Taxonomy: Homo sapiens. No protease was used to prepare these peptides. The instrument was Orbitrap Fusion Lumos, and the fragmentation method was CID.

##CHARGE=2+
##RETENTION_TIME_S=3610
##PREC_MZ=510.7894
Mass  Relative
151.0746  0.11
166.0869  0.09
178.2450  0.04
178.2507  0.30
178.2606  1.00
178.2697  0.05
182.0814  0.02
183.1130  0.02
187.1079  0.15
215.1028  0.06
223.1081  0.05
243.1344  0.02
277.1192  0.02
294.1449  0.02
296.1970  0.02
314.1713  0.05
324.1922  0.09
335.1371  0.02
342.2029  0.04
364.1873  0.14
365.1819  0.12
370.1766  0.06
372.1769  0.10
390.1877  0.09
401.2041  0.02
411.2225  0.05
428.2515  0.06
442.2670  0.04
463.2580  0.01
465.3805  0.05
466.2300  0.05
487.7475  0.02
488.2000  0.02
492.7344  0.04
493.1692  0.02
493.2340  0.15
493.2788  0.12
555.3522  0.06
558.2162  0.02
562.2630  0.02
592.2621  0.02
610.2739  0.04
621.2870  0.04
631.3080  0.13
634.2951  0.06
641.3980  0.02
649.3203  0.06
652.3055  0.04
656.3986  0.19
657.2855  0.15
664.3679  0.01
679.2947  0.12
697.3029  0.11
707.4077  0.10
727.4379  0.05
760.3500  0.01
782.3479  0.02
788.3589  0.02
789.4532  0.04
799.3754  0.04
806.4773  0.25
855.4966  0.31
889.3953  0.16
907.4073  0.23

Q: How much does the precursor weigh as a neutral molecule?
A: Neutral mass = 2 × (m/z − 1.00728) = 1019.564 Da.

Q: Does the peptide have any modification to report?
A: No, nothing to report.

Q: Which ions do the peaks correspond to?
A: 166.0869 -> y1 +F, 294.1449 -> y2 +Q, 365.1819 -> y3 +A, 466.2300 -> y4 +T, 707.4077 -> y6 +KL, 806.4773 -> y7 +V, 215.1028 -> b2 +DV, 314.1713 -> b3 +V, 442.2670 -> b4 +K, 555.3522 -> b5 +L, 656.3986 -> b6 +T, 727.4379 -> b7 +A, 855.4966 -> b8 +Q, 428.2515 -> b8++, 277.1192 -> y2-NH3, 789.4532 -> y7-NH3, 187.1079 -> a2

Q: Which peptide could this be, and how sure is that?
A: DVVKLTAQF
How sure: confident, 99%
Other contenders: none

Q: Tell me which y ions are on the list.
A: y1, y2, y3, y4, y6 and y7.

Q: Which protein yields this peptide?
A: Splicing factor 3A subunit 1 (SF3A1, Q15459), residues 165 to 173.

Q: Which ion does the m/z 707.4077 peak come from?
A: The m/z 707.4077 peak is y6, meaning the last 6 residues (KLTAQF), charge 1+.

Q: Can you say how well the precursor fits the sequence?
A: The error is -0.9 ppm, given a calculated m/z of 510.7898.